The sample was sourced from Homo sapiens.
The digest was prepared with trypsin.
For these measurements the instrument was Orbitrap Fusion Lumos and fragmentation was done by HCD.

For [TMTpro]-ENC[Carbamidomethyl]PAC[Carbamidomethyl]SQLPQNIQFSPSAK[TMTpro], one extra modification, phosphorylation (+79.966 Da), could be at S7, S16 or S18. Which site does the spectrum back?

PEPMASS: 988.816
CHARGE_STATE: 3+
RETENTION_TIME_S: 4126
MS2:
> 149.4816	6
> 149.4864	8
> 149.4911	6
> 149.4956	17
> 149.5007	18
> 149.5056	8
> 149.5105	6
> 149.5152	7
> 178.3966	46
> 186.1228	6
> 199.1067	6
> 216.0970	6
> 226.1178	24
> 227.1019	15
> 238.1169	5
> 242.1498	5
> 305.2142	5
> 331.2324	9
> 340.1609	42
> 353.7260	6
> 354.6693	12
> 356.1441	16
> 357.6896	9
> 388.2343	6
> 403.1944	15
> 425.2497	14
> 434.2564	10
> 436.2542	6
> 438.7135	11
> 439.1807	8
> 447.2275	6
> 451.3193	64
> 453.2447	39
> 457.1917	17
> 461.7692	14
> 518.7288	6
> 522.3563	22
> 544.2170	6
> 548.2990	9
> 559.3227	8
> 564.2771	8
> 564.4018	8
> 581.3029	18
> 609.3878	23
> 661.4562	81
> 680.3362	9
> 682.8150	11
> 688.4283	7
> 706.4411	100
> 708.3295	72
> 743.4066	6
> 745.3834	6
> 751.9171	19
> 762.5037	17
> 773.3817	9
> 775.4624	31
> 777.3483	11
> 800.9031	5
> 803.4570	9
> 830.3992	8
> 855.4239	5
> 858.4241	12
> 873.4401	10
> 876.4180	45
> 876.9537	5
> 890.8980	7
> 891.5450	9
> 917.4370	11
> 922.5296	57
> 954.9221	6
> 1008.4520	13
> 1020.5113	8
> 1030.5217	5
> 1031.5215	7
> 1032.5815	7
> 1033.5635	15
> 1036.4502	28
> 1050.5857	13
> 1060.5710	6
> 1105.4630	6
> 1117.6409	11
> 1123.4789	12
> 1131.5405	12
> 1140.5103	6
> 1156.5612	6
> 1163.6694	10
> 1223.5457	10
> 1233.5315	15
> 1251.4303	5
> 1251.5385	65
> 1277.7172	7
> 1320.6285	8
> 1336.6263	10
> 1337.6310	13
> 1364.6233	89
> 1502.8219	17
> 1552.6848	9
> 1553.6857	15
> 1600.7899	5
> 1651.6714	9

With the modification on S16 there is a fit to y4²⁺ at 353.7260, y3 at 609.3878 and y4 at 706.4411; with it on S18 there is not. b7 at 1123.4789, b8 at 1251.5385 and b9 at 1364.6233: consistent with S16, not with S7. The location is S16: [TMTpro]-ENC[Carbamidomethyl]PAC[Carbamidomethyl]SQLPQNIQFS[Phospho]PSAK[TMTpro].

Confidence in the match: very strong
Identified fragments: 706.44 -> y4, 1364.62 -> b9, 708.33 -> b3, 1251.54 -> b8, 451.32 -> y1, 922.53 -> y6-H3PO4, 876.42 -> b5, 340.16 -> int. PQN, 453.24 -> int. LPQN, 775.46 -> y5-H3PO4, 1036.45 -> b6, 226.12 -> int. PQ, 609.39 -> y3, 522.36 -> y2, 751.92 -> y11-H3PO4²⁺, 581.30 -> int. PQNIQ, 1502.82 -> y11-H3PO4, 1233.53 -> b8-H2O, 461.77 -> y6-H3PO4²⁺, 1337.63 -> a9 isotope, 1008.45 -> a6, 1050.59 -> y7-H3PO4, 1131.54 -> y7-NH3, 1123.48 -> b7, 434.26 -> b1, 1336.63 -> a9, 873.44 -> y5, 1163.67 -> y8-H3PO4, 1223.55 -> a8, 548.30 -> b2, 680.34 -> a3, 1020.51 -> y6, 1277.72 -> y9-H3PO4, 688.43 -> y4-H2O, 353.73 -> y4²⁺, 388.23 -> y5-H3PO4²⁺, 216.10 -> int. SQ, 1105.46 -> b7-H2O, 544.22 -> int. PAC[Carbamidomethyl]SQ, 305.21 -> whole tag, 800.90 -> y11²⁺, 1600.79 -> y11, 855.42 -> y5-H2O, 242.15 -> int. QL